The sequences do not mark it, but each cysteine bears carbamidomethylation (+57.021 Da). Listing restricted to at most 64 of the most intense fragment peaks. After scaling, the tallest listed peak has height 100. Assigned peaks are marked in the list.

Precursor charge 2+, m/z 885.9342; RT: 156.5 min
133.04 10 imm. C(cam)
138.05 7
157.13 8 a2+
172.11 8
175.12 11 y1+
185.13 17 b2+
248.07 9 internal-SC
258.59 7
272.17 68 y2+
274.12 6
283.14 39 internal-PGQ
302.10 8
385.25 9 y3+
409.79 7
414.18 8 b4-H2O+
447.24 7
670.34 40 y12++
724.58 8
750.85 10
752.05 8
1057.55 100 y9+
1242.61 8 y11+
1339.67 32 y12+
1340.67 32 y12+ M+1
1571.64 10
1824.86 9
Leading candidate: ALSCPGQPTNCVTIPR
Confidence: 90%
Modified residues: only the fixed ones
Molecular formula: C73H123N23O24S2
Calculated monoisotopic mass: 1769.8553 Da
Error: -0.8 ppm
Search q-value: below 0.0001
Stretches of unproven order: A1-L2, S3-C4, G6-Q7, P8-T13

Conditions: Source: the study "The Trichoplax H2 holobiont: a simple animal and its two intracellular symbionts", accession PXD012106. Source species: Trichoplax sp. H2. The sample: material: whole animals. Proteins were subjected to digestion with trypsin. Mass spectrometer: Q Exactive. Fragmentation method: HCD.